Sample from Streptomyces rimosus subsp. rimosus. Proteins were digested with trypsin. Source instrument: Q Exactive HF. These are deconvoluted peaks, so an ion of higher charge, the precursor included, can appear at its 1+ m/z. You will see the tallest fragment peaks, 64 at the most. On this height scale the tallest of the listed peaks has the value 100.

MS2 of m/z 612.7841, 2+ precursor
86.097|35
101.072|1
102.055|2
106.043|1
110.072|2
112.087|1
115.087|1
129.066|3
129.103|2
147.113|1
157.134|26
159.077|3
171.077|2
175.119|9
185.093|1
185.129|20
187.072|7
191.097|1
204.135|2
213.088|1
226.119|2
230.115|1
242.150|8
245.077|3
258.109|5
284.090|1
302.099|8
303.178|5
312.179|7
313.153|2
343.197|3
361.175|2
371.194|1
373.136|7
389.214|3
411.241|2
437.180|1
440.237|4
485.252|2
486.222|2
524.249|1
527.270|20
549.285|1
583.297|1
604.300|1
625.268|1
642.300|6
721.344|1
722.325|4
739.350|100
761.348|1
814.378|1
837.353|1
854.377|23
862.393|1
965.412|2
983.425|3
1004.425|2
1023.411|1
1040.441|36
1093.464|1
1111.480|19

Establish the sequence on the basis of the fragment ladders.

The precursor, m/z 612.7841 with charge state 2+, has neutral mass 1223.554 Da.

y ladder from the C-terminus, baseline water + proton = 19.018:
y1 175.119: +156.101 = R
y2 303.178: +128.059 = Q
y3 440.237: +137.059 = H
y4 527.270: +87.033 = S
y5 642.300: +115.030 = D
y6 739.350: +97.050 = P
y7 854.377: +115.027 = D
y8 983.425: +129.048 = E
y9 1040.441: +57.016 = G
y10 1111.480: +71.039 = A
Subtracting the last y ion from MH+: 113.08 = L/I

b-ion ladder, read starting at the N-terminus, from a single proton (1.007):
b2 185.129: +184.122 = perhaps A + L/I (order unknown)
b3 242.150: +57.021 = G
b4 371.194: +129.044 = E
b5 486.222: +115.028 = D

The spectrum is assigned to LAGEDPDSHQR, calculated mass 1223.553 Da. These steps cannot tell L from I.

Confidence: 99%
Assigned peaks: Imm-L/I at 86.097, Imm-Q at 101.072, Imm-E at 102.055, Imm-H at 110.072, Imm-R-NH3 at 112.087, internal AG at 129.066, a2 at 157.134, internal GE-CO at 159.077, y1 at 175.119, internal DP-CO at 185.093, b2 at 185.129, internal GE at 187.072, internal DP at 213.088, b3 at 242.150, internal ED at 245.077, internal AGE at 258.109, internal GED-H2O at 284.090, internal GED at 302.099, y2 at 303.178, a4 at 343.197, y6-H2O 2+ at 361.175, b4 at 371.194, internal AGED at 373.136, internal PDSH at 437.180, y3 at 440.237, b5 at 486.222, y4 at 527.270, y5-NH3 at 625.268, y5 at 642.300, y6-H2O at 721.344, y6-NH3 at 722.325, y6 at 739.350, y7-NH3 at 837.353, y7 at 854.377, y8-H2O at 965.412, y8 at 983.425, y9-NH3 at 1023.411, y9 at 1040.441, y10-H2O at 1093.464, y10 at 1111.480